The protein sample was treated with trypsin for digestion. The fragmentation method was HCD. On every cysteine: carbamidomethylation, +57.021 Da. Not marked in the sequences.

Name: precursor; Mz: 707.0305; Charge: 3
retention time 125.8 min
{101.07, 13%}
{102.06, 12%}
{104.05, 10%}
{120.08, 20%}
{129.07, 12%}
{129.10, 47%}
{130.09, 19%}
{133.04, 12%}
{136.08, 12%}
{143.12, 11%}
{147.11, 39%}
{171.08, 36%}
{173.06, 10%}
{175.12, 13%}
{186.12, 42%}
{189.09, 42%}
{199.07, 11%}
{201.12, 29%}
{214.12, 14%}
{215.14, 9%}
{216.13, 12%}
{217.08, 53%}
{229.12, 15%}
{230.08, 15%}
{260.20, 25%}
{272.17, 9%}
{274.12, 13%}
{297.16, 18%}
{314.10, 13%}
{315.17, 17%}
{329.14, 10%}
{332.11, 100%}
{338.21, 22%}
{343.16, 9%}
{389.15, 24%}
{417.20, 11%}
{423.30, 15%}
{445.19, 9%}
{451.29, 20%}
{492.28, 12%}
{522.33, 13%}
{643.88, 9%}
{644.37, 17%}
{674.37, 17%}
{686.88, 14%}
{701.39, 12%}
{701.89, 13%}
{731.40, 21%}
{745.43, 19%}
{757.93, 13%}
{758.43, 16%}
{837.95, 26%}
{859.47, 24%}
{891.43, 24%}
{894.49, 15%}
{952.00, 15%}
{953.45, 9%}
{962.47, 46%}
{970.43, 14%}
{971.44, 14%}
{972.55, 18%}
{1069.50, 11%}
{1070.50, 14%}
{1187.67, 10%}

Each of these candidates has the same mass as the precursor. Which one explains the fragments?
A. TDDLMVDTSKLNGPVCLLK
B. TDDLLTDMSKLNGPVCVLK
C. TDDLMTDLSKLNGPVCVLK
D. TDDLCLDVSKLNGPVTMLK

Answer: D

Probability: 0.99
Fragment annotation: y1 +K = 147.11; y2 +L = 260.20; y4 +TM = 492.28; y7 +GPV = 745.43; y8 +N = 859.47; y9 +L = 972.55; y11 +SK = 1187.67; y12 2+ +V = 643.88; y13 2+ +D = 701.39; y14 2+ +L = 757.93; y15 2+ +C = 837.95; y16 2+ +L = 894.49; y17 2+ +D = 952.00; b2 +TD = 217.08; b3 +D = 332.11; b4 +L = 445.19; y1-H2O = 129.10; y1-NH3 = 130.09; b2-H2O = 199.07; b3-H2O = 314.10; a2 = 189.09; a4 = 417.20; internal DLC = 389.15; M immonium = 104.05; C(cam) immonium = 133.04; y13 2+ isotope = 701.89; y14 2+ isotope = 758.43